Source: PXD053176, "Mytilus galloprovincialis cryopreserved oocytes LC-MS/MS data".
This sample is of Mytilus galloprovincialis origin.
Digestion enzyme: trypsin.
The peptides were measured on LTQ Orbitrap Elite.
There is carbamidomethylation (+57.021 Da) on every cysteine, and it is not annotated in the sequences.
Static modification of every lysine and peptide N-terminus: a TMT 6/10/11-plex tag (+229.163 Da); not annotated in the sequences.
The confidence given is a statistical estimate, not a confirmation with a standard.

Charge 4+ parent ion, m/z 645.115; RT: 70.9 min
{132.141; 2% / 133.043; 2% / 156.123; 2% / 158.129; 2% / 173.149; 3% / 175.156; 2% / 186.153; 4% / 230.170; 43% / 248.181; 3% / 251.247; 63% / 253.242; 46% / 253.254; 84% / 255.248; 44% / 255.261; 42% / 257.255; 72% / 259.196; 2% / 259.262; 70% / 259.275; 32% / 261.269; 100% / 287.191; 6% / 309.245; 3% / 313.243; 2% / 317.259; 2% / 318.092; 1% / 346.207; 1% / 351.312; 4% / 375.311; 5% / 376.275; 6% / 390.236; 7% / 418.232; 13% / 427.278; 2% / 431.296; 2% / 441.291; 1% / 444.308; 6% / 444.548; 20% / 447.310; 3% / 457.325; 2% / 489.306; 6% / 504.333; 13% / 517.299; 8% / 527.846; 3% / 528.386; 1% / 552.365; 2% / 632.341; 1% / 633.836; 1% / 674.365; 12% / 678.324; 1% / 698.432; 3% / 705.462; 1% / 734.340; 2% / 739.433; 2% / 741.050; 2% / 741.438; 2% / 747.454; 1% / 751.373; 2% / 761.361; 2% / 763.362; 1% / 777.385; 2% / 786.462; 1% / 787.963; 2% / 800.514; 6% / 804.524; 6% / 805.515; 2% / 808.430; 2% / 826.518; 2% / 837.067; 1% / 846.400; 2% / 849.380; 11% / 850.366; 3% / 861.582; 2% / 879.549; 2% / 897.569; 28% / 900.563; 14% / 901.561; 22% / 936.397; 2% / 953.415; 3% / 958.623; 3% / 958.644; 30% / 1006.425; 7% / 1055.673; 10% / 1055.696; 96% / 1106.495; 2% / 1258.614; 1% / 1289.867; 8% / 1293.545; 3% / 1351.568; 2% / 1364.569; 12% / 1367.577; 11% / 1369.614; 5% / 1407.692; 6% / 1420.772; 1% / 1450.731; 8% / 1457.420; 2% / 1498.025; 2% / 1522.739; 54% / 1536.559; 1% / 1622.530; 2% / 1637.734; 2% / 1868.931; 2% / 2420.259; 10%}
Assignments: 376.275 y1+ +K, 447.310 y2+ +A, 504.333 y3+ +G, 861.582 y4+ +K, 431.296 y4++, 958.644 y5+ +P, 1055.696 y6+ +P, 287.191 b1+ +G, 418.232 b2+ +M, 517.299 b3+ +V, 849.380 b6+ +CGD, 936.397 b7+ +S, 1407.692 b9+ +KN, 1522.739 b10+ +D, 259.196 a1+, 390.236 a2+, 489.306 a3+, 674.365 internal DSKN, 133.043 Imm-C(cam), 230.170 tag ion
Suggested sequence: GMVCGDSKNDPPKGAK
Estimated probability: 0.99
Other candidates: none
Modifications: only the fixed ones
Formula: C99[13C]16H193N25[15N]4O32S2
Calculated mass: 2576.4226 Da
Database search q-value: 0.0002
Organism: Mytilus galloprovincialis
Order not fixed by the main ion series: C4-D6, K8-N9